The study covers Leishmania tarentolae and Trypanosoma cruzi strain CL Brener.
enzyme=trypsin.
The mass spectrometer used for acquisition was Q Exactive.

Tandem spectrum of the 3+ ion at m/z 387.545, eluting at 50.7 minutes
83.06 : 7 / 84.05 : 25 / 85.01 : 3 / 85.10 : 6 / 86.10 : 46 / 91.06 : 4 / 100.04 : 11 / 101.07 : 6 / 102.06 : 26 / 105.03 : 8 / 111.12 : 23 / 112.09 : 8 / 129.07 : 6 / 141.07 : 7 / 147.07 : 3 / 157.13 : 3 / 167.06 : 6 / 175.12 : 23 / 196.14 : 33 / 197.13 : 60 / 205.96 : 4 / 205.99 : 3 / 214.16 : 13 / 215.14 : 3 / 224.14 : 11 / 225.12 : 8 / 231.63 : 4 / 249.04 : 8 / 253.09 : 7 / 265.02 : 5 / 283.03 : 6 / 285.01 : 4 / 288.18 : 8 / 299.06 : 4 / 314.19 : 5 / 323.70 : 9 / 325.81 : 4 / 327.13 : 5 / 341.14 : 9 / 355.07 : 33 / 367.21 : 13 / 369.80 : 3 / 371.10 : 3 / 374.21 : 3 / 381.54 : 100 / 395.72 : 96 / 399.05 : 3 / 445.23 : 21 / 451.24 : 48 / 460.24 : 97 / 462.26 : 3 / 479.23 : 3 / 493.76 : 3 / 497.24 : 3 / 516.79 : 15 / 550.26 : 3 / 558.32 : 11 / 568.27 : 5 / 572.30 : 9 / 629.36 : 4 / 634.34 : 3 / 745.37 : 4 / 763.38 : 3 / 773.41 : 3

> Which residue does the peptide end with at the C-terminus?
The residue is arginine (R).

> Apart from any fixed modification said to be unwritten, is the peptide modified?
No modification to report.

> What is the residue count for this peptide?
10 residues long.

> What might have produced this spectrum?
QLEGSAIMRR - almost certain, 99%

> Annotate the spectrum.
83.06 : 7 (n/a) / 84.05 : 25 (immonium E-H2O) / 85.01 : 3 (n/a) / 85.10 : 6 (n/a) / 86.10 : 46 (immonium L/I) / 91.06 : 4 (n/a) / 100.04 : 11 (n/a) / 101.07 : 6 (a1) / 102.06 : 26 (immonium E) / 105.03 : 8 (n/a) / 111.12 : 23 (n/a) / 112.09 : 8 (immonium R-NH3) / 129.07 : 6 (n/a) / 141.07 : 7 (n/a) / 147.07 : 3 (n/a) / 157.13 : 3 (n/a) / 167.06 : 6 (n/a) / 175.12 : 23 (y1) / 196.14 : 33 (n/a) / 197.13 : 60 (n/a) / 205.96 : 4 (n/a) / 205.99 : 3 (n/a) / 214.16 : 13 (a2) / 215.14 : 3 (n/a) / 224.14 : 11 (b2-H2O) / 225.12 : 8 (b2-NH3) / 231.63 : 4 (y3^2) / 249.04 : 8 (n/a) / 253.09 : 7 (n/a) / 265.02 : 5 (n/a) / 283.03 : 6 (n/a) / 285.01 : 4 (n/a) / 288.18 : 8 (y4^2) / 299.06 : 4 (n/a) / 314.19 : 5 (y2-NH3) / 323.70 : 9 (y5^2) / 325.81 : 4 (n/a) / 327.13 : 5 (n/a) / 341.14 : 9 (n/a) / 355.07 : 33 (n/a) / 367.21 : 13 (y6^2) / 369.80 : 3 (n/a) / 371.10 : 3 (n/a) / 374.21 : 3 (n/a) / 381.54 : 100 (precursor-H2O^3) / 395.72 : 96 (y7^2) / 399.05 : 3 (n/a) / 445.23 : 21 (y3-NH3) / 451.24 : 48 (y8-H2O^2) / 460.24 : 97 (y8^2) / 462.26 : 3 (y3) / 479.23 : 3 (n/a) / 493.76 : 3 (b9^2) / 497.24 : 3 (b5-H2O) / 516.79 : 15 (y9^2) / 550.26 : 3 (n/a) / 558.32 : 11 (y4-NH3) / 568.27 : 5 (b6-H2O) / 572.30 : 9 (n/a) / 629.36 : 4 (y5-NH3) / 634.34 : 3 (n/a) / 745.37 : 4 (n/a) / 763.38 : 3 (n/a) / 773.41 : 3 (y7-NH3)

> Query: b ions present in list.
b9.